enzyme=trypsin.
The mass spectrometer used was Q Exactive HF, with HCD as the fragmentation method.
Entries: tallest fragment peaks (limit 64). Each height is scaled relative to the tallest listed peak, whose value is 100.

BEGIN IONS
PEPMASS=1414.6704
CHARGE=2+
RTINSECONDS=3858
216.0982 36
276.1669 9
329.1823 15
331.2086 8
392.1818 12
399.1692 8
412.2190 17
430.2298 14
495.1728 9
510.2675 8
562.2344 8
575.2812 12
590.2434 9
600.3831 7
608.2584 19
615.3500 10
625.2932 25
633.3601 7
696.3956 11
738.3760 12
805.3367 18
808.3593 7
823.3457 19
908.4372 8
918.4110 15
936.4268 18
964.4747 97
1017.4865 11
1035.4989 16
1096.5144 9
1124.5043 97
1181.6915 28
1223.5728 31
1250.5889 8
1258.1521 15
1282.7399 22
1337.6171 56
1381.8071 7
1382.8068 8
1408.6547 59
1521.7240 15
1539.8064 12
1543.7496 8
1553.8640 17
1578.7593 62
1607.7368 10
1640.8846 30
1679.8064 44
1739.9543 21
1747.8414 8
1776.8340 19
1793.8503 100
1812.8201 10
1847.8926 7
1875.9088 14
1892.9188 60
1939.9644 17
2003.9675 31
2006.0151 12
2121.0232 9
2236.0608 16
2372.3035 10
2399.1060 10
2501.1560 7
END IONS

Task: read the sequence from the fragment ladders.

A precursor at m/z 1414.6704 with charge 2+ means a neutral mass of 2827.326 Da.

y ladder from the C-terminus, baseline water + proton = 19.018:
y2 276.1669: +257.1491 = a gap (could be E + K, or R + T, in either order)
y4 510.2675: +234.1006 = a gap (could be A + Y, or F + S, or H + P, in either order)
y5 625.2932: +115.0257 = perhaps D
y6 738.3760: +113.0828 = L/I
y8 964.4747: +226.0987 = a gap (could be E + P, in either order)
y9 1124.5043: +160.0296 = C(+57.02)
y10 1223.5728: +99.0685 = V
y11 1337.6171: +114.0443 = N
y12 1408.6547: +71.0376 = A
y13 1521.7240: +113.0693 = L/I
y14 1578.7593: +57.0353 = G
y15 1679.8064: +101.0471 = T
y16 1793.8503: +114.0439 = N
y17 1892.9188: +99.0685 = V
y18 2006.0151: +113.0963 = L/I
y19 2121.0232: +115.0081 = D
y20 2236.0608: +115.0376 = D
y21 2399.1060: +163.0452 = Y
Beyond the last y ion, up to the whole peptide (MH+): 429.23 = a gap (residues unknown)

b series, N-terminal residue first, counted from a proton (1.007):
b2 216.0982: +215.0909 = a gap (could be N + T, or Q + S, in either order)
b3 329.1823: +113.0841 = L/I
b4 430.2298: +101.0475 = T
b ion 823.3457: +393.1159 = a gap (residues unknown)
b ion 936.4268: +113.0811 = L/I
b ion 1035.4989: +99.0721 = V
b ion 1250.5889: +215.0900 = a gap (could be N + T, or Q + S, in either order)

Reading, N- to C-terminus: [215.0909]LTYDDLVNTGLANVC(cam)[226.0987]L[115.0257][234.1006][257.1491] (unresolved stretches are given as masses). Each L may be isoleucine.

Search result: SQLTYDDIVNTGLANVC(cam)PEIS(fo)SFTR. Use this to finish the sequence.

SQ accounts for the 215.0909 gap (calc. 215.091).
PE accounts for the 226.0987 gap (calc. 226.095).
S(fo) accounts for the 115.0257 gap (calc. 115.027).
SF accounts for the 234.1006 gap (calc. 234.100).
TR accounts for the 257.1491 gap (calc. 257.149).
The whole peptide comes to 2827.333 Da, against 2827.326 measured.

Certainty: probable, 85%
Marked peaks:
  276.1669 y2
  510.2675 y4
  625.2932 y5
  738.3760 y6
  964.4747 y8
  1124.5043 y9
  1223.5728 y10
  1337.6171 y11
  1408.6547 y12
  1521.7240 y13
  1578.7593 y14
  1679.8064 y15
  1793.8503 y16
  1892.9188 y17
  2006.0151 y18
  2121.0232 y19
  2236.0608 y20
  2399.1060 y21
  216.0982 b2
  329.1823 b3
  430.2298 b4
  823.3457 b7
  936.4268 b8
  1035.4989 b9
  1250.5889 b11
  1776.8340 y16-NH3
  412.2190 b4-H2O
  575.2812 b5-H2O
  805.3367 b7-H2O
  1017.4865 b9-H2O
  908.4372 a8
  495.1728 internal-TYDD